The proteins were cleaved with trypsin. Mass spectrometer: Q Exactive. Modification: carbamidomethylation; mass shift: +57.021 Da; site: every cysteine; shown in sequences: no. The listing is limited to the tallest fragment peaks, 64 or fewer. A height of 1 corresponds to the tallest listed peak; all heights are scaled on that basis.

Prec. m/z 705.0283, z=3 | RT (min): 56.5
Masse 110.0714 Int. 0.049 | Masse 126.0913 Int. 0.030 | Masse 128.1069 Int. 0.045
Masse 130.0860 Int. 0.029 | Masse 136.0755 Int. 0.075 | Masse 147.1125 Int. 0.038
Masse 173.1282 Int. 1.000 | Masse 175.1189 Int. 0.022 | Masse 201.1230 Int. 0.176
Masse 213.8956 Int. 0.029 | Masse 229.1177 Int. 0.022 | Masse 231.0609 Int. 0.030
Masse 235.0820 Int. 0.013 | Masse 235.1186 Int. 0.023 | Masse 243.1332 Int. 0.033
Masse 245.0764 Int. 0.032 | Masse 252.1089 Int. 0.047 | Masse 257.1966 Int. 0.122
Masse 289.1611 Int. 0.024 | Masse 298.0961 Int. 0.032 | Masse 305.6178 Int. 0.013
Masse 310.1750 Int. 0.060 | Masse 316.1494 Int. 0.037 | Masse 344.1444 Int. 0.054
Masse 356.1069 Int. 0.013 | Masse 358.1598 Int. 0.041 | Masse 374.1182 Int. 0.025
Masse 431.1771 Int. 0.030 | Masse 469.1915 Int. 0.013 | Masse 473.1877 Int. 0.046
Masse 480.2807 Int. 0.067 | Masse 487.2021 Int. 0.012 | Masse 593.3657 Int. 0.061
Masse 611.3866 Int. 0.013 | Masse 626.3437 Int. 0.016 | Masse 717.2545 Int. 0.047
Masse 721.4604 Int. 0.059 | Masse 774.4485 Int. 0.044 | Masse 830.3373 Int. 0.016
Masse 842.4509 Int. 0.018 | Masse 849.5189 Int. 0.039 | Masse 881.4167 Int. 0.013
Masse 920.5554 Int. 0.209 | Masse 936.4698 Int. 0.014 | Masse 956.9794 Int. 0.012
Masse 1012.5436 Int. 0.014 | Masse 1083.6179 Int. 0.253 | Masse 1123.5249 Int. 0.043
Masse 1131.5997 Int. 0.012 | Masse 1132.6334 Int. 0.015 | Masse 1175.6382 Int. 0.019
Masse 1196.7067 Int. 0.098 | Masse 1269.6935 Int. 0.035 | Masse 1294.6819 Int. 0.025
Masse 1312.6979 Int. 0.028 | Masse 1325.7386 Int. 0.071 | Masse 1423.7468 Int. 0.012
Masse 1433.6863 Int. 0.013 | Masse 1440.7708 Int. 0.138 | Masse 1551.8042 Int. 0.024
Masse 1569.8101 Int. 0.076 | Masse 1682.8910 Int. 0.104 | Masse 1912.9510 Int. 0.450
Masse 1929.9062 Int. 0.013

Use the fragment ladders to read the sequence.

Precursor record: m/z 705.0283 | charge 3+ | neutral mass 2112.063 Da.

y series read C-terminus first; origin at water plus a proton (19.018):
y1 147.1125: +128.0947 = K
y2 310.1750: +163.0625 = Y
y? 480.2807: +170.1057 = maybe A + V, or G + L/I; order not shown
y? 593.3657: +113.0850 = L/I
y? 721.4604: +128.0947 = K
y? 849.5189: +128.0585 = Q
y? 920.5554: +71.0365 = A
y? 1083.6179: +163.0625 = Y
y? 1196.7067: +113.0888 = L/I
y? 1325.7386: +129.0319 = E
y? 1440.7708: +115.0322 = D
y? 1569.8101: +129.0393 = E
y? 1682.8910: +113.0809 = L/I
y? 1912.9510: +230.0600 = a gap consistent with D + D
From the last y ion to the whole peptide (MH+): 200.12 = maybe L/I + S, or T + V; order not shown

b series from the N-terminal end, starting value H+ (1.007):
b2 201.1230: +200.1157 = maybe L/I + S, or T + V; order not shown
b3 316.1494: +115.0264 = D
b4 431.1771: +115.0277 = D

These steps get as far as <gap 200.1157>DDLEDELYAQKL<gap 170.1057>YK, leaving the gaps open. Mass does not tell L from I, so L stands for either.

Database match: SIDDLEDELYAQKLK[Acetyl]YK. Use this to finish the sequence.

Gap 200.1157 -> SI (200.116)
Gap 170.1057 -> K[Acetyl] (170.106)
Total: 2112.063 Da calculated, 2112.063 Da from the precursor.

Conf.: confident, 99%
Fragment ions: 173.1282 (a2), 1912.9510 (y15), 1083.6179 (y8), 920.5554 (y7), 201.1230 (b2), 1440.7708 (y11), 1682.8910 (y13), 1196.7067 (y9), 1569.8101 (y12), 136.0755 (imm(Y)), 1325.7386 (y10), 480.2807 (y3), 593.3657 (y4), 310.1750 (y2), 721.4604 (y5), 344.1444 (internal-IDD), 473.1877 (internal-DDLE), 358.1598 (internal-DLE), 849.5189 (y6), 147.1125 (y1), 316.1494 (b3), 243.1332 (internal-LE), 245.0764 (internal-ED), 231.0609 (internal-DD), 431.1771 (b4), 126.0913 (imm(K(ac)-NH3)), 130.0860 (y1-NH3), 374.1182 (internal-EDE), 1551.8042 (y12-H2O), 229.1177 (internal-ID), 356.1069 (internal-EDE-H2O), 1423.7468 (y11-NH3), 487.2021 (internal-LEDE), 956.9794 (y15²⁺)